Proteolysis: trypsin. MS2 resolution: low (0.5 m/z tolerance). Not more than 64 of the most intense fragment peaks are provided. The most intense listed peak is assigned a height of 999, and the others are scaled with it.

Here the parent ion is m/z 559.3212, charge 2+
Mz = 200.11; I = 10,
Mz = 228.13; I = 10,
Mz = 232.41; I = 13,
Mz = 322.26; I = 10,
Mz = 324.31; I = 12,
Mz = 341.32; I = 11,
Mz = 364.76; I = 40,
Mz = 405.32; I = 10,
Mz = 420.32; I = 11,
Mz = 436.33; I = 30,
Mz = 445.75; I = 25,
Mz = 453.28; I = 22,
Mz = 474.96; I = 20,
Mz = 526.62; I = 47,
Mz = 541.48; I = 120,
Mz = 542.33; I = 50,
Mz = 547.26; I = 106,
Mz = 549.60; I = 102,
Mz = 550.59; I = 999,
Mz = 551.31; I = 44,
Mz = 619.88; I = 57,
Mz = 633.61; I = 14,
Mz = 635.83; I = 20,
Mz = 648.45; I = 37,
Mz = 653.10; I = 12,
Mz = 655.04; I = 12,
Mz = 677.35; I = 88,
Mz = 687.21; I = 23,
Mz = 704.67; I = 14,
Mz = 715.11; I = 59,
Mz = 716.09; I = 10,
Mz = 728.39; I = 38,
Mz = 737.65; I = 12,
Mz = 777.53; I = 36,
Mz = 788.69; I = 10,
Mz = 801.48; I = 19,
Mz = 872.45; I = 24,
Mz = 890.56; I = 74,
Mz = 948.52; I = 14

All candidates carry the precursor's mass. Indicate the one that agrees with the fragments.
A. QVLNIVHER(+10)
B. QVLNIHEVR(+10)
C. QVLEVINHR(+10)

Result: C, QVLEVINHR(+10). Matched b and y ion counts: 6 for A, 6 for B and 10 for C.

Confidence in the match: 99%
Peak annotations:
y2	322.26
y3	436.33
y4	549.60
y5	648.45
y6	777.53
y7	890.56
y7++	445.75
b3-NH3	324.31
b4-NH3	453.28
b5-H2O	551.31
a5	541.48
prec-H2O++	550.59